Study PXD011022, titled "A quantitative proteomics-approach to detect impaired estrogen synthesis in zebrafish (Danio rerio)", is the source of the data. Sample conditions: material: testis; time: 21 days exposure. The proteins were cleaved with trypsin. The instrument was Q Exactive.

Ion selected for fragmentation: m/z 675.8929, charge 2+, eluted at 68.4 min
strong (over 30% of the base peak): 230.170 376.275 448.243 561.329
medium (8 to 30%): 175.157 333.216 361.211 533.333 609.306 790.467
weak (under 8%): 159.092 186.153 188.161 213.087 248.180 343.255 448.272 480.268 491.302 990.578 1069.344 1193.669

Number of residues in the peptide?
The peptide is 7 residues long.

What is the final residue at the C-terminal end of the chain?
The residue is lysine (K).

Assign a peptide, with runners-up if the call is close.
1. [+229.1629]-MSIIWDK[+229.1629] (confidence 0.98)

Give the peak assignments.
230.170 -> intact tag, 376.275 -> y1, 448.243 -> b2, 561.329 -> b3, 361.211 -> b1, 333.216 -> a1, 790.467 -> y4, 533.333 -> a3, 491.302 -> y2, 990.578 -> y6, 159.092 -> imm(W)